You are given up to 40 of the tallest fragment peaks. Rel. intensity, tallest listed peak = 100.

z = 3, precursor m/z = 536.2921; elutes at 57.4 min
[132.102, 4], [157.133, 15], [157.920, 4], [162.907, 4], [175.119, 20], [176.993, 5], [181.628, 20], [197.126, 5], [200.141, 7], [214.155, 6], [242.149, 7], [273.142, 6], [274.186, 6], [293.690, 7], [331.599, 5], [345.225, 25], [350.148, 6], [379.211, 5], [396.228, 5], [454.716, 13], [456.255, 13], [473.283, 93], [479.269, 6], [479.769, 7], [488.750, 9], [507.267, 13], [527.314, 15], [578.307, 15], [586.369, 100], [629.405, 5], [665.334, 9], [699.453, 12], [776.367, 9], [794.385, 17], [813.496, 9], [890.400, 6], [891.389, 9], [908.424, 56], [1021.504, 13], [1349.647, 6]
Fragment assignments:
mz,ion
175.12,y1 +R
274.19,y2 +V
345.23,y3 +A
473.28,y4 +Q
586.37,y5 +L
293.69,y5++
699.45,y6 +I
813.50,y7 +N
242.15,b3 +ALG
379.21,b4 +H
507.27,b5 +Q
578.31,b6 +A
665.33,b7 +S
794.39,b8 +E
908.42,b9 +N
454.72,b9++
1021.50,b10 +I
456.26,y4-NH3
776.37,b8-H2O
890.40,b9-H2O
891.39,b9-NH3
157.13,a2
214.16,a3
Possible peptides: {"ALGHQASENILQAVR": 0.99}
Mods: none
Precursor error: -2.6 ppm
Matched intensity: 80%
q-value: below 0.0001
Residues the ladder does not order: A1-G3

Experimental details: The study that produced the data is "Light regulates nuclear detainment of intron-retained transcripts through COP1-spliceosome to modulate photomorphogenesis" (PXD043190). The sample derives from Arabidopsis thaliana. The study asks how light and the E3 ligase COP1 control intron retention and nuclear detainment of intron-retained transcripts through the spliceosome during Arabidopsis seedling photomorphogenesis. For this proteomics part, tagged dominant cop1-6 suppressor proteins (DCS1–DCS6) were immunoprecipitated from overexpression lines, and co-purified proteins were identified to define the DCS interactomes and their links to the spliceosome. Experimental condition: genotype: DCS2 overexpression (YFP tag); treatment: immunoprecipitation bait DCS2 (YFP tag). The peptides result from digestion with trypsin. Tandem mass spectra were obtained on Orbitrap Fusion by means of HCD fragmentation.